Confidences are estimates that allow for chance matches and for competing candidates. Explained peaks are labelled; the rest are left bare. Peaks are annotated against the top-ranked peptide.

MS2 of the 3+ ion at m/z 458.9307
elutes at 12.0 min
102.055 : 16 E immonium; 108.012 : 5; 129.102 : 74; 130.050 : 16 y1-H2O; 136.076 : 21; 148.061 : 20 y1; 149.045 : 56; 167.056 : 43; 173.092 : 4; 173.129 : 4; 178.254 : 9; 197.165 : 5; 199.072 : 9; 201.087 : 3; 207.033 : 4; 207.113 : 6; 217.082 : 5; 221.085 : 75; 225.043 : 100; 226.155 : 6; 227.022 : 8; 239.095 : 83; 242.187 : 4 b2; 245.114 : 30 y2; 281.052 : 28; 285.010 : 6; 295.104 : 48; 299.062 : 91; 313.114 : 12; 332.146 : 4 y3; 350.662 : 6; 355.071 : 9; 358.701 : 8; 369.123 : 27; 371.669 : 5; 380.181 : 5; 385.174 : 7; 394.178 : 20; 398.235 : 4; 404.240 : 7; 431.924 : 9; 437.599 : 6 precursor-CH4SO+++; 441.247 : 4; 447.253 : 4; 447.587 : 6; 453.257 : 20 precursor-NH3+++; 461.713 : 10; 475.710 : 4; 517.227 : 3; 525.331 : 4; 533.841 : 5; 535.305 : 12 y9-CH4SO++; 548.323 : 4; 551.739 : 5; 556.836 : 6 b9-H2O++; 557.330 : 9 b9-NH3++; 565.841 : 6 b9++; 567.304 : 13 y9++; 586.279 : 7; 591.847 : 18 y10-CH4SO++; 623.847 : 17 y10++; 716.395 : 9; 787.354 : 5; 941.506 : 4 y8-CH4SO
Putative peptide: KLKM[Oxidation]LRKESPE (90%)
Elemental formula: C59H107N17O18S | Error: +0.1 ppm | Bonds covered: 5 of 10 | Residues whose order the peaks leave open: K3-E8

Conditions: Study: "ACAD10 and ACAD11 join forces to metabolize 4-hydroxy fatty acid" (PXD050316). The analysed material came from Homo sapiens. Sample details: material: cell lysate affinity pull-down; extract: anti-HA pull-down. enzyme=Glu-C. Peptides were fragmented with HCD and the spectra were recorded on Orbitrap Fusion Lumos.